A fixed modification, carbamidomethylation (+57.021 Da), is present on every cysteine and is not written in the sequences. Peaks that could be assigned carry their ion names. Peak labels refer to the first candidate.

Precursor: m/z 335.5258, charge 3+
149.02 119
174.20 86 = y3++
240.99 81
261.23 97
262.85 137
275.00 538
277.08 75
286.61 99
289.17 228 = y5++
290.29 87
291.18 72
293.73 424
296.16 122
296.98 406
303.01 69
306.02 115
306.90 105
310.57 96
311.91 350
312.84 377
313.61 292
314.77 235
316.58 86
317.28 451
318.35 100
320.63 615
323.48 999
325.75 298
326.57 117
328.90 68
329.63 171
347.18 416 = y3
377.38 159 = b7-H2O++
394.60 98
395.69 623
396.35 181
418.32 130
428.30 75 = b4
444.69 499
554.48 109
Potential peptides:
- GKIETELSK (prob. 0.70)
- none of these (prob. 0.30)

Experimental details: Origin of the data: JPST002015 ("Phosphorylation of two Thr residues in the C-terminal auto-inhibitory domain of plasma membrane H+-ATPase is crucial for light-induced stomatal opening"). organism=Arabidopsis thaliana. Recorded for this sample: material: guard cell protoplasts; extract: phosphopeptides (HAMMOC enrichment). Cleaved with trypsin. The mass spectrometer used for acquisition was LTQ Orbitrap. The fragment scans are low resolution (about ±0.5 m/z).